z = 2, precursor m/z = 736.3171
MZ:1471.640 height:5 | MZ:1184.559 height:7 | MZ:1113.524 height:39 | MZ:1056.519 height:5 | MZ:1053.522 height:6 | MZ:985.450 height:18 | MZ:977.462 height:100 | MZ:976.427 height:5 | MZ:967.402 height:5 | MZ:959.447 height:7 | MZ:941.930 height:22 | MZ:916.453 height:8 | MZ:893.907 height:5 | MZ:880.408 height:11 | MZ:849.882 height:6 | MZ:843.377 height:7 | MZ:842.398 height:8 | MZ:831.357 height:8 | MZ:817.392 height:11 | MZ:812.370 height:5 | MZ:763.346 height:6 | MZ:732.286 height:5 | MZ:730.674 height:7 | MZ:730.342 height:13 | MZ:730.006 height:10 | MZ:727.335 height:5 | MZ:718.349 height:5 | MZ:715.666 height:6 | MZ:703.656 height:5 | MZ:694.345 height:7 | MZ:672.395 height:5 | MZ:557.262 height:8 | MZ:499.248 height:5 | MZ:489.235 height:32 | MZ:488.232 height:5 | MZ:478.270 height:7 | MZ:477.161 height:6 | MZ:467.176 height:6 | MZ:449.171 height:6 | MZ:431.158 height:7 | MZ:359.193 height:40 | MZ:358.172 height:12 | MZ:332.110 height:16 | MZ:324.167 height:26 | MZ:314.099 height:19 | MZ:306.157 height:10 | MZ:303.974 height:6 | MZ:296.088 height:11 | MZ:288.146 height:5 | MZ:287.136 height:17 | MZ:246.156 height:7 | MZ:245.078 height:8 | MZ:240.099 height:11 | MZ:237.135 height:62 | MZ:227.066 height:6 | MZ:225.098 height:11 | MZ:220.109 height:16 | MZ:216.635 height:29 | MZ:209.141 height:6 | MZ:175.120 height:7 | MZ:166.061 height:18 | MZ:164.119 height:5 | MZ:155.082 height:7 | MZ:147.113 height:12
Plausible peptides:
- EDSYPGETDTMVK, 99%
PTMs: none
Theoretical neutral mass: 1470.6184 Da
Error: +0.8 ppm
Intensity explained: 29%
From protein: RNA polymerase II-associated protein 3 (RPAP3, A0AAA9SL80)
Residues: 289-301
Observed mass: 1470.620 Da
Fragment assignments: y1 (147.113); y4 (478.270); y6 (694.345); y8 (880.408); y9 (977.462); y9 2+ (489.235); b2 (245.078); b3 (332.110); y9-H2O (959.447); b2-H2O (227.066); b3-H2O (314.099); b4-H2O (477.161); internal TDTM (449.171)
Apparently also in the isolation window: VHSPSGAVEEC(cam)HVSELEPDK (3+), giving b2 (237.135); b3 (324.167); y3 (359.193); y4 (488.232); y7 (817.392); y9 (1053.522); y12 (1471.640)

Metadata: Sample species: Bos taurus. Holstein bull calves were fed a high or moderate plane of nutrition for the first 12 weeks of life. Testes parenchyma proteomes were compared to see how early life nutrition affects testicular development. Sample details: material: testes parenchyma. The digest was prepared with trypsin. Recorded with HCD fragmentation (instrument: Q Exactive).